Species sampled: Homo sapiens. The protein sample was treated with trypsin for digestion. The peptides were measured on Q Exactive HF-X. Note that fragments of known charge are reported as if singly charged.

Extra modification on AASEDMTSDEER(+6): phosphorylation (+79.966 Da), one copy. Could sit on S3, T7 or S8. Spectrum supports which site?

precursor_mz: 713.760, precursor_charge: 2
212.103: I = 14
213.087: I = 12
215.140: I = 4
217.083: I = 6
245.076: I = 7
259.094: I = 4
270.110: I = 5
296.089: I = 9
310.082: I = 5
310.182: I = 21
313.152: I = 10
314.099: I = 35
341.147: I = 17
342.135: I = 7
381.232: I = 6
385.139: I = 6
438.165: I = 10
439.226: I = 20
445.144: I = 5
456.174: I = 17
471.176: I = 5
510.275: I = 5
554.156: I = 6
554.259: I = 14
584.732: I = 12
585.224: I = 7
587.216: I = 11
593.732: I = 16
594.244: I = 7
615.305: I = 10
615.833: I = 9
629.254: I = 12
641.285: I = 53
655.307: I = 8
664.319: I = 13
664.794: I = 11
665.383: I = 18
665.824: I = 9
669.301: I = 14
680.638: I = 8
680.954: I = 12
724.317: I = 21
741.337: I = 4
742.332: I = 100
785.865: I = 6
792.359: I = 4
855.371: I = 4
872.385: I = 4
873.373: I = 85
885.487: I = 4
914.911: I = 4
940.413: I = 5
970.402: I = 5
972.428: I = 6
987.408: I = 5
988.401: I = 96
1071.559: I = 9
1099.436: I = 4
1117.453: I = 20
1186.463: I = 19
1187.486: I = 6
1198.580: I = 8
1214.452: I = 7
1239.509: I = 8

The modification resides on S3; written in full, AAS(ph)EDMTSDEER(+6). Evidence: y6 at 742.332, y7 at 873.373 and y8 at 988.401. Fits S3. Does not fit T7. The signal assigned to y6 at 742.332, y7 at 873.373 and y8 at 988.401 is compatible with S3 and not with S8.

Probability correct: 99%
Fragment assignments: {"y2": 310.18, "y3": 439.23, "y4": 554.26, "y5": 641.29, "y6": 742.33, "y7": 873.37, "y8": 988.40, "y9": 1117.45, "b3": 310.08, "b5": 554.16, "y6-H2O": 724.32, "y7-H2O": 855.37, "y9-H2O": 1099.44, "y10-H3PO4": 1186.46, "y10-H3PO4++": 593.73, "y11-H3PO4++": 629.25, "b3-H3PO4": 212.10, "b4-H3PO4": 341.15, "b5-H3PO4": 456.17, "b6-H3PO4": 587.22, "int ED-CO": 217.08, "int ED": 245.08, "int EE": 259.09, "y10-H3PO4++ 13C": 594.24, "y10-H3PO4 13C": 1187.49}